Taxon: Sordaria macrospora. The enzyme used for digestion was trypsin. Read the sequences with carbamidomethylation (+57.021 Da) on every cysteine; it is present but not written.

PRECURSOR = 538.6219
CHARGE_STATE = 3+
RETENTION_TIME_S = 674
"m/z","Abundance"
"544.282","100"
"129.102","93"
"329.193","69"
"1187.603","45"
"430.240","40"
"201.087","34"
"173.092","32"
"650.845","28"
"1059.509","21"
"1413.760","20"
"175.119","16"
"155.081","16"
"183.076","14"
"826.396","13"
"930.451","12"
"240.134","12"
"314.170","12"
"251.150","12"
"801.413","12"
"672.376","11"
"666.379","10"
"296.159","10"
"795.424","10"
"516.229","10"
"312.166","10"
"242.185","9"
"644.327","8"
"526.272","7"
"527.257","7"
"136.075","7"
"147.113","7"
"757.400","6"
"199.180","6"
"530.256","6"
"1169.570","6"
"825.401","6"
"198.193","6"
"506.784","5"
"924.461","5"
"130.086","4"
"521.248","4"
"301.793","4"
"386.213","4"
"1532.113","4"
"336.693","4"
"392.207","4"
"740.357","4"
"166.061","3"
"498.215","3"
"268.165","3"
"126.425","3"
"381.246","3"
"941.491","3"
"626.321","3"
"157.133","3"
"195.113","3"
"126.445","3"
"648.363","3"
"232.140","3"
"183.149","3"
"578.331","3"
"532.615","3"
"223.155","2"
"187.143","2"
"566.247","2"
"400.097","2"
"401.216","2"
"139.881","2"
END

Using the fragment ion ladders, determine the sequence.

A neutral mass of 1612.844 Da follows from the precursor at m/z 538.6219 with charge 3+.

y series, reading in from the C-terminus, initial value water plus a proton (19.018):
y1 175.119: +156.101 = R
y2 232.140: +57.021 = G
y3 329.193: +97.053 = P
y4 430.240: +101.047 = T
y5 544.282: +114.042 = N
y6 672.376: +128.094 = K
y7 801.413: +129.037 = E
y8 930.451: +129.038 = E
y9 1059.509: +129.058 = E
y10 1187.603: +128.094 = K
y12 1413.760: +226.157 = a mass that would fit L/I + L/I
From the end of the y ladder to the whole peptide (MH+): 200.09 = a gap, perhaps A + E

The b series is read from the N-terminus and starts from a proton (1.007):
b2 201.087: +200.080 = a gap, perhaps A + E
b3 314.170: +113.083 = L/I

Across the two ladders, b 314.170 to the complement of y 1187.603: 113.09 = L/I

Reading, N- to C-terminus: [gap 200.080]LLKEEEKNTPGR (unresolved stretches are given as masses). Mass does not tell L from I, so L stands for either.

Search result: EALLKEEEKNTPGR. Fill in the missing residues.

EA weighs 200.080, for the gap of 200.080.
Calculated mass 1612.842 Da; observed 1612.844 Da.

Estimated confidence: 99%
Peak annotations:
544.282	y5
329.193	y3
1187.603	y10
430.240	y4
201.087	b2
173.092	a2
650.845	y11^2
1059.509	y9
1413.760	y12
175.119	y1
155.081	int(PG)
183.076	b2-18
930.451	y8
314.170	b3
801.413	y7
672.376	y6
666.379	b6-18
296.159	b3-18
795.424	b7-18
516.229	int(KEEE)
312.166	y3-17
242.185	int(LK)
526.272	y5-18
527.257	y5-17
530.256	y9^2
924.461	b8-18
521.248	y9-18^2
336.693	y6^2
392.207	y7-18^2
232.140	y2
532.615	precursor-18^3
401.216	y7^2